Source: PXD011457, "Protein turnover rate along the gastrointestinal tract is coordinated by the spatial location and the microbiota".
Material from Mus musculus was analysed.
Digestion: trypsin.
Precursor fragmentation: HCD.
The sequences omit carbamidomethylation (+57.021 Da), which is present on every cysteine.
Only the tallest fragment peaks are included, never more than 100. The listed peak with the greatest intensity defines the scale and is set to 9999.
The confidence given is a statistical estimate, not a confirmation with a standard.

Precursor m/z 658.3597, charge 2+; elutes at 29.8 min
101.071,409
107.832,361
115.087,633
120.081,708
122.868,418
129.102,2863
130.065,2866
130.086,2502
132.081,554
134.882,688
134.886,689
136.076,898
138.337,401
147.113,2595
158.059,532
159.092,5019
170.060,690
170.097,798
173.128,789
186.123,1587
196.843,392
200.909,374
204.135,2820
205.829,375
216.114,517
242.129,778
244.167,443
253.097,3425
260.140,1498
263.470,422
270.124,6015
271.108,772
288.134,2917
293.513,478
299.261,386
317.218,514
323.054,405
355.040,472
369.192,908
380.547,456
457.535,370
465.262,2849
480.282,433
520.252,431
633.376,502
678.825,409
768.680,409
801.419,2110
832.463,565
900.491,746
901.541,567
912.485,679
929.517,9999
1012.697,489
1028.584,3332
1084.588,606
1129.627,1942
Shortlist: {"WTVPNRTSGLGK": 0.99}
Mods: none
Monoisotopic mass: 1314.7044 Da
Intensity explained: 63%
Cleavages seen: 7 of 11
Protein match: Villin-1 (Vil1, Q62468)
Organism: Mus musculus
Observed mass: 1314.705 Da
Order taken from the database: N5-G9
Fragment ions: 929.517 [y9], 270.124 [b2-18], 159.092 [imm(W)], 1028.584 [y10], 288.134 [b2], 129.102 [y1-18], 465.262 [y9(2+)], 204.135 [y2], 147.113 [y1], 130.086 [y1-17], 1129.627 [y11], 186.123 [y2-18], 260.140 [a2], 369.192 [b3-18], 912.485 [y9-17], 832.463 [y8], 317.218 [y3]